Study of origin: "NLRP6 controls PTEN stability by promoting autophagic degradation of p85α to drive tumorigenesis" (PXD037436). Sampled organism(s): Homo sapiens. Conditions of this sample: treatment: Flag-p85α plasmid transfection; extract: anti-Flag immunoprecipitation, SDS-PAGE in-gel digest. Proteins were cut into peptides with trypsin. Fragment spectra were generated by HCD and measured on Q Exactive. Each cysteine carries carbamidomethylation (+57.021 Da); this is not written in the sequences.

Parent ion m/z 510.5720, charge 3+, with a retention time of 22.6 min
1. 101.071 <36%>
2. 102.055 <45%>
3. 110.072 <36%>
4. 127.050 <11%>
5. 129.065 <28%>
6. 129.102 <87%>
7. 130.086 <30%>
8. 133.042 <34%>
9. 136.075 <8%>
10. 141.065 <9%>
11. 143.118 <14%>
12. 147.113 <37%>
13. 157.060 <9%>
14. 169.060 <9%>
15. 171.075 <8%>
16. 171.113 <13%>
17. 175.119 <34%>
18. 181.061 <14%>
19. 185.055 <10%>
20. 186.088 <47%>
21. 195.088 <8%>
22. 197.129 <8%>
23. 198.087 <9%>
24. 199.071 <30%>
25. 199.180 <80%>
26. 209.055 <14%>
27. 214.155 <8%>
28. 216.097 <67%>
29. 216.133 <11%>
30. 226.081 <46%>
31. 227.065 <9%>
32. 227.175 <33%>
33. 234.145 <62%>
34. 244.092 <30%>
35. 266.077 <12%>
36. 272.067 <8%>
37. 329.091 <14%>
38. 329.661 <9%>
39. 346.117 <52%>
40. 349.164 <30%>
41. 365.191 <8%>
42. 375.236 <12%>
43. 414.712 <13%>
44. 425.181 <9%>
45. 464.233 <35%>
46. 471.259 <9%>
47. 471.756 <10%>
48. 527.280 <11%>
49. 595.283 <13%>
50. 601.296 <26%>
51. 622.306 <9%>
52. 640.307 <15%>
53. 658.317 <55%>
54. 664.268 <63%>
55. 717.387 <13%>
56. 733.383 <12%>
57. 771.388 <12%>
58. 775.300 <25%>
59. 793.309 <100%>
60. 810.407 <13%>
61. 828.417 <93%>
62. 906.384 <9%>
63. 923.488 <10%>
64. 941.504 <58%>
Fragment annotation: 147.113 -> y1 +K; 234.145 -> y2 +S; 464.233 -> y4 +TE; 601.296 -> y5 +H; 658.317 -> y6 +G; 329.661 -> y6++; 771.388 -> y7 +L; 828.417 -> y8 +G; 414.712 -> y8++; 941.504 -> y9 +L; 471.259 -> y9++; 244.092 -> b2 +NE; 129.102 -> y1-H2O; 130.086 -> y1-NH3; 216.133 -> y2-H2O; 640.307 -> y6-H2O; 810.407 -> y8-H2O; 923.488 -> y9-H2O; 226.081 -> b2-H2O; 227.065 -> b2-NH3; 216.097 -> a2; 346.117 -> int(CGQ); 365.191 -> int(GLGH); 425.181 -> int(GHTE); 101.071 -> immonium Q; 102.055 -> immonium E; 110.072 -> immonium H; 133.042 -> immonium C(cam)
Sequence: NECGQLGLGHTESK, probability 99%
Modified residues: only the fixed ones | Monoisotopic mass: 1528.6940 Da | Backbone bonds with an ion: 9 of 13 | Protein: E3 ISG15--protein ligase HERC5 (HERC5, Q9UII4) | Organism: Homo sapiens | Precursor neutral mass: 1528.694 Da